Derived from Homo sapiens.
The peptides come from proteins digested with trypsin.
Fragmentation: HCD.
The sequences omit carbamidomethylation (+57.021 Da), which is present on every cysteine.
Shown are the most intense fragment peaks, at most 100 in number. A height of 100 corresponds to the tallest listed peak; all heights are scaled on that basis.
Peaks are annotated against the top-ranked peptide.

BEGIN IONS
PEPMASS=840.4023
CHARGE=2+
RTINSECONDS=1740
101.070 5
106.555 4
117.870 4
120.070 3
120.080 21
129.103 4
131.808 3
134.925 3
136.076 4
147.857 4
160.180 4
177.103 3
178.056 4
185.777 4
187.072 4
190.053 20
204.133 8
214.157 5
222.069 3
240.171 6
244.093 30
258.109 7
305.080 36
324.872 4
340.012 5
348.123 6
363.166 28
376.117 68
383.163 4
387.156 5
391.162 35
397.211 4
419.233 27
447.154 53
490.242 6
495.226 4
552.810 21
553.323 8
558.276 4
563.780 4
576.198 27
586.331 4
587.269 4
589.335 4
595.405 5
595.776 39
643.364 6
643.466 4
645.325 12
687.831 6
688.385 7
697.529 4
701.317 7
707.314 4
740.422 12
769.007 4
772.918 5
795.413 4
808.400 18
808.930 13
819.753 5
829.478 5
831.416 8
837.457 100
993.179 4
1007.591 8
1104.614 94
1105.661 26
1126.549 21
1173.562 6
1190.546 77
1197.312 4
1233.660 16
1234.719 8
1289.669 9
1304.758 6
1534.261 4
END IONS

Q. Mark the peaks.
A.
129.103 → y_1-H2O
187.072 → internal DA
190.053 → b_1
258.109 → internal DAA
305.080 → b_2
348.123 → a_3
376.117 → b_3
419.233 → y_8++
447.154 → b_4
552.810 → y_11++
576.198 → b_5
586.331 → y_5
837.457 → y_8
1104.614 → y_11
1233.660 → y_12

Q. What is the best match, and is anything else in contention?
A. [+42.0106]-M[+15.9949]DAAEPGLPPGPEGRK
How sure: 99%

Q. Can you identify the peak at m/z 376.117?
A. The peak at m/z 376.117 is the ion b_3, which here means the first 3 residues (MDA), charge 1+.

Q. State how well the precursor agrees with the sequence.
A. The theoretical m/z is 840.4065, which gives an error of -5.0 ppm.

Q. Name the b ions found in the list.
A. b1, b2, b3, b4 and b5.